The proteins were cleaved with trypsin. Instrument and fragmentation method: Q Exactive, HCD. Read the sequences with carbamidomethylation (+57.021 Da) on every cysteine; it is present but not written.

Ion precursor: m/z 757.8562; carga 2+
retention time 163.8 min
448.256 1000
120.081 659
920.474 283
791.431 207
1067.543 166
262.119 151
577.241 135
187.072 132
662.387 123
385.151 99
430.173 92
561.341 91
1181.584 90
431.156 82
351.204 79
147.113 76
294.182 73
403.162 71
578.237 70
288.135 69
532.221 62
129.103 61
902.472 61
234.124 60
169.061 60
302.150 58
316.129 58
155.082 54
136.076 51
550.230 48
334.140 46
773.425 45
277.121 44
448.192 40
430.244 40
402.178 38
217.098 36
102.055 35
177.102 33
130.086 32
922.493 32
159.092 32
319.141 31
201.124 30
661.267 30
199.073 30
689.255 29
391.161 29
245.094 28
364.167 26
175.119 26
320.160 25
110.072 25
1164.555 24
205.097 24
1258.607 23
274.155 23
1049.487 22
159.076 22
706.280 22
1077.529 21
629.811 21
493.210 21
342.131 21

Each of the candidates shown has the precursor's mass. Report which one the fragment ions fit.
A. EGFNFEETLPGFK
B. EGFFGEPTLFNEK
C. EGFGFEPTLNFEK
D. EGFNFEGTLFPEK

A, peptide EGFNFEETLPGFK. Per candidate, the matched b and y ions number 12 for A, 4 for B, 5 for C and 8 for D.

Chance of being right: 0.90
What each peak is:
ion	m/z
y4	448.256
immonium F	120.081
y8	920.474
y7	791.431
y9	1067.543
int. FN	262.119
b5-H2O	577.241
b2	187.072
y6	662.387
b4-H2O	430.173
y5	561.341
y10	1181.584
b4-NH3	431.156
y3	351.204
y1	147.113
y2	294.182
y1-H2O	129.103
y8-H2O	902.472
int. FN-CO	234.124
b2-H2O	169.061
int. PGF	302.150
b3-H2O	316.129
int. PG	155.082
b3	334.140
y7-H2O	773.425
int. FE	277.121
y4-H2O	430.244
a1	102.055
int. GF-CO	177.102
y1-NH3	130.086
int. GFN	319.141
int. NFE	391.161
y10-NH3	1164.555
int. GF	205.097
a2	159.076
b6-H2O	706.280